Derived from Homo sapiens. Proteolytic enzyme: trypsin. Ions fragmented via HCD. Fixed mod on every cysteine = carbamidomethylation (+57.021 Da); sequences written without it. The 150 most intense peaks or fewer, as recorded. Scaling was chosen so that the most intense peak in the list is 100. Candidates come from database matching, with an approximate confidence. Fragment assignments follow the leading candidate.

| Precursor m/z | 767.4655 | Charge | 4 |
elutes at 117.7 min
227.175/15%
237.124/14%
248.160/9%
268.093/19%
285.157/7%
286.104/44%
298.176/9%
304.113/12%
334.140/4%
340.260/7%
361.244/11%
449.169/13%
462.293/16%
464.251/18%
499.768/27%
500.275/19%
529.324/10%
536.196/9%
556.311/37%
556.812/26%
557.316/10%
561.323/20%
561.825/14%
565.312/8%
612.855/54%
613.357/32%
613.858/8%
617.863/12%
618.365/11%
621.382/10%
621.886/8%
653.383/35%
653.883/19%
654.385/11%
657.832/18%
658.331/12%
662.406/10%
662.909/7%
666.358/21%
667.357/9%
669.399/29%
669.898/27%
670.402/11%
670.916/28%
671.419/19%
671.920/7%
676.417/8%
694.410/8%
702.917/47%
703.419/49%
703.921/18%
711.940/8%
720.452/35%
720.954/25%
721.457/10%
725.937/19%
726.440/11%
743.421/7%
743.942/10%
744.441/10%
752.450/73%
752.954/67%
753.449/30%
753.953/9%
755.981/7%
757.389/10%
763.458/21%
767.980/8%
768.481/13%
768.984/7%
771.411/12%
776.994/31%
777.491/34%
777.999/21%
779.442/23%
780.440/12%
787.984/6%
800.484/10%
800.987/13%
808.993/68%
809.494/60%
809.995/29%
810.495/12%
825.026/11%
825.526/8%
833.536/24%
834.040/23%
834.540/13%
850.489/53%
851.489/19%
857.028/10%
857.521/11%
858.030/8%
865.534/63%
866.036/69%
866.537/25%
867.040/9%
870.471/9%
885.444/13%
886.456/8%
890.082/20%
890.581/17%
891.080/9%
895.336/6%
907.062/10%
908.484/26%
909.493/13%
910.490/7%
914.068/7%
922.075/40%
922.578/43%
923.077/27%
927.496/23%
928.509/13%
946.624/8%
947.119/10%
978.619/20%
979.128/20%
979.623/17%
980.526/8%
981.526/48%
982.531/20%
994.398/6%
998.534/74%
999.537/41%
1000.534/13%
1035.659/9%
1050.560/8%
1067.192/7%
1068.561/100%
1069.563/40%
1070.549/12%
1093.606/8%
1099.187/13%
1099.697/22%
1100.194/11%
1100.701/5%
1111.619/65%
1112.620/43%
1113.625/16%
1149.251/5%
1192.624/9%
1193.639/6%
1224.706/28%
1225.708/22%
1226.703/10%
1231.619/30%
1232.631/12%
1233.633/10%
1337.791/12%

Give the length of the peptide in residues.
The peptide is 29 residues long.

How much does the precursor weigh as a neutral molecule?
3065.833 Da; that is (m/z − 1.00728) times 4.

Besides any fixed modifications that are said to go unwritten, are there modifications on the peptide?
Yes, the peptide has oxidation on M26.

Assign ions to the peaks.
| m/z | ion |
|---|---|
| 298.176 | b3 |
| 340.260 | internal LLL |
| 529.324 | y9-CH4SO²⁺ |
| 561.323 | y9²⁺ |
| 561.825 | y9²⁺ 13C |
| 617.863 | y10²⁺ |
| 618.365 | y10²⁺ 13C |
| 621.382 | y11-CH4SO²⁺ |
| 621.886 | y11-CH4SO²⁺ 13C |
| 653.383 | y11²⁺ |
| 653.883 | y11²⁺ 13C |
| 654.385 | y11²⁺ 13C2 |
| 670.916 | y12-CH4SO²⁺ |
| 671.419 | y12-CH4SO²⁺ 13C |
| 671.920 | y12-CH4SO²⁺ 13C2 |
| 694.410 | y12-NH3²⁺ |
| 702.917 | y12²⁺ |
| 703.419 | y12²⁺ 13C |
| 703.921 | y12²⁺ 13C2 |
| 720.452 | y13-CH4SO²⁺ |
| 720.954 | y13-CH4SO²⁺ 13C |
| 721.457 | y13-CH4SO²⁺ 13C2 |
| 743.942 | y13-NH3²⁺ |
| 744.441 | y13-NH3²⁺ 13C |
| 752.450 | y13²⁺ |
| 752.954 | y13²⁺ 13C |
| 753.449 | y13²⁺ 13C2 |
| 753.953 | y13²⁺ 13C3 |
| 771.411 | b8 |
| 776.994 | y14-CH4SO²⁺ |
| 777.491 | y14-CH4SO²⁺ 13C |
| 777.999 | y14-CH4SO²⁺ 13C2 |
| 800.484 | y14-NH3²⁺ |
| 800.987 | y14-NH3²⁺ 13C |
| 808.993 | y14²⁺ |
| 809.494 | y14²⁺ 13C |
| 809.995 | y14²⁺ 13C2 |
| 810.495 | y14²⁺ 13C3 |
| 833.536 | y15-CH4SO²⁺ |
| 834.040 | y15-CH4SO²⁺ 13C |
| 834.540 | y15-CH4SO²⁺ 13C2 |
| 857.028 | y15-NH3²⁺ |
| 865.534 | y15²⁺ |
| 866.036 | y15²⁺ 13C |
| 866.537 | y15²⁺ 13C2 |
| 867.040 | y15²⁺ 13C3 |
| 870.471 | b9 |
| 890.082 | y16-CH4SO²⁺ |
| 890.581 | y16-CH4SO²⁺ 13C |
| 891.080 | y16-CH4SO²⁺ 13C2 |
| 922.075 | y16²⁺ |
| 922.578 | y16²⁺ 13C |
| 923.077 | y16²⁺ 13C2 |
| 927.496 | b10 |
| 946.624 | y17-CH4SO²⁺ |
| 947.119 | y17-CH4SO²⁺ 13C |
| 978.619 | y17²⁺ |
| 979.128 | y17²⁺ 13C |
| 979.623 | y17²⁺ 13C2 |
| 980.526 | b11-H2O |
| 998.534 | b11 |
| 999.537 | b11 13C |
| 1000.534 | b11 13C2 |
| 1067.192 | y20-CH4SO²⁺ |
| 1093.606 | b12-H2O |
| 1099.187 | y20²⁺ |
| 1099.697 | y20²⁺ 13C |
| 1100.194 | y20²⁺ 13C2 |
| 1100.701 | y20²⁺ 13C3 |
| 1111.619 | b12 |
| 1112.620 | b12 13C |
| 1113.625 | b12 13C2 |
| 1224.706 | b13 |
| 1225.708 | b13 13C |
| 1226.703 | b13 13C2 |
| 1337.791 | b14 |

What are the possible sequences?
IPSIATGMVGALLLLLVVALGIGLFM(ox)RRR
P(correct): 0.95
Runners-up: nothing close

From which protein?
Epidermal growth factor receptor (EGFR, P00533), residues 643 to 671.